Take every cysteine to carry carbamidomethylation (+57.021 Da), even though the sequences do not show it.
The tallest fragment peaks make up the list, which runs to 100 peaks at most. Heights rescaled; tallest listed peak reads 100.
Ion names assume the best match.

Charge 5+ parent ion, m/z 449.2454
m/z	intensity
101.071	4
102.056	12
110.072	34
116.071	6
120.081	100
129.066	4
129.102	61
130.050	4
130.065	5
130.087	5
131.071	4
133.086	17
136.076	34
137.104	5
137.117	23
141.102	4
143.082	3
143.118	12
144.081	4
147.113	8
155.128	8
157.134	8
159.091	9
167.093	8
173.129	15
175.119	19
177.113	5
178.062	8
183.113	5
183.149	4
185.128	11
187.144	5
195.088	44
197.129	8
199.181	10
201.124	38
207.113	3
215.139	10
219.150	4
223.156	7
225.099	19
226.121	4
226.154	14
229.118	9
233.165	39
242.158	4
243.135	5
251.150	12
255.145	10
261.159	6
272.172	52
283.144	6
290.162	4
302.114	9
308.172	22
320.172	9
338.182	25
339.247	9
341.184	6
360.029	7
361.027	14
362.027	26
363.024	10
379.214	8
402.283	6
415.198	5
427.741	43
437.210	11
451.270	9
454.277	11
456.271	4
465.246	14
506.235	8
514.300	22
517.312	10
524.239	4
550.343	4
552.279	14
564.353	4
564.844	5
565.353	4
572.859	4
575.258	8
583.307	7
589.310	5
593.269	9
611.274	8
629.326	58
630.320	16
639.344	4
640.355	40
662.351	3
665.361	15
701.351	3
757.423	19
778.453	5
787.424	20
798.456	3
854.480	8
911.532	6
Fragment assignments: 175.119: y1 +R, 272.172: y2 +P, 514.300: y4 +LE, 629.326: y5 +D, 757.423: y6 +K, 379.214: y6^2, 854.480: y7 +P, 427.741: y7^2, 195.088: b2 +GH, 308.172: b3 +L, 437.210: b4 +E, 611.274: b6 +SS, 255.145: y2-NH3, 290.162: b3-H2O, 506.235: b5-H2O, 593.269: b6-H2O, 167.093: a2, 320.172: int. LSH-H2O, 338.182: int. LSH, 341.184: int. DPK, 451.270: int. LLSH, 465.246: int. HLVD, 583.307: int. PKDLE, 102.056: immonium E, 110.072: immonium H
Putative IDs:
1. GHLESSLLSHLVDPKDLEPR	0.99
Modifications: none | Calculated monoisotopic mass: 2241.1753 Da | Cleavages seen: 10 of 19 | Organism: Homo sapiens | Observed mass: 2241.191 Da

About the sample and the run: The origin of the sample is Homo sapiens. The sample: material: breast tumour tissue (FFPE) spiked with super-SILAC mix. The proteins were cleaved with trypsin. Fragmentation method: HCD.